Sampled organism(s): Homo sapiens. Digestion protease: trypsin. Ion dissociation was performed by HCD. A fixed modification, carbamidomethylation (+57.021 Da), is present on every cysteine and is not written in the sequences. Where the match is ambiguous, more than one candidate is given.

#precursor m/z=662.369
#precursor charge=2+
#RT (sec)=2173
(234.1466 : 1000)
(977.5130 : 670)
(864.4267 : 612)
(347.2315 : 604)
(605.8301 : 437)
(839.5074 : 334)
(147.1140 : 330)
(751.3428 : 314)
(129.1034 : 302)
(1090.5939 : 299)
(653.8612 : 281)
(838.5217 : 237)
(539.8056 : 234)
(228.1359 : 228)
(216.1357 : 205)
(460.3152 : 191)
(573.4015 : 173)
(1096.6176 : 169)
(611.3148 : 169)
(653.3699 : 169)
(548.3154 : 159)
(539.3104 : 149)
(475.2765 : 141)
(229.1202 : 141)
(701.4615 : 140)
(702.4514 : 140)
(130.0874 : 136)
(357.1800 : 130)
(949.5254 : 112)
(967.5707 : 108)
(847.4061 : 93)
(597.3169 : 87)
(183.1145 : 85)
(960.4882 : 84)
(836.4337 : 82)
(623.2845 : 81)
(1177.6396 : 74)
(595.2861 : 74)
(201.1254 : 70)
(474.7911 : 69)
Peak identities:
147.1140  y1+
234.1466  y2+
347.2315  y3+
460.3152  y4+
573.4015  y5+
701.4615  y6+
838.5217  y7+
967.5707  y8+
1096.6176  y9+
605.8301  y10++
228.1359  b2+
357.1800  b3+
623.2845  b5+
751.3428  b6+
864.4267  b7+
977.5130  b8+
1090.5939  b9+
1177.6396  b10+
129.1034  y1-H2O+
130.0874  y1-NH3+
216.1357  y2-H2O+
475.2765  y8-H2O++
539.8056  y9-H2O++
597.3169  y10-NH3++
847.4061  b7-NH3+
960.4882  b8-NH3+
595.2861  a5+
836.4337  a7+
653.3699  parent-H2O++
653.8612  parent-NH3++
183.1145  int(LS-H2O)
201.1254  int(LS)
Interpretation: LNEQ(+0.98)HQLILSK - 95%
Modified residues: deamidation on Q4; Chemical formula: C58H98N16O19; Calculated monoisotopic mass: 1322.7194 Da; Intensity explained: 86%; Cleavages seen: 10 of 10; Source protein: Stromal membrane-associated protein 1 (SMAP1, Q8IYB5); Location: 13-23; Organism: Homo sapiens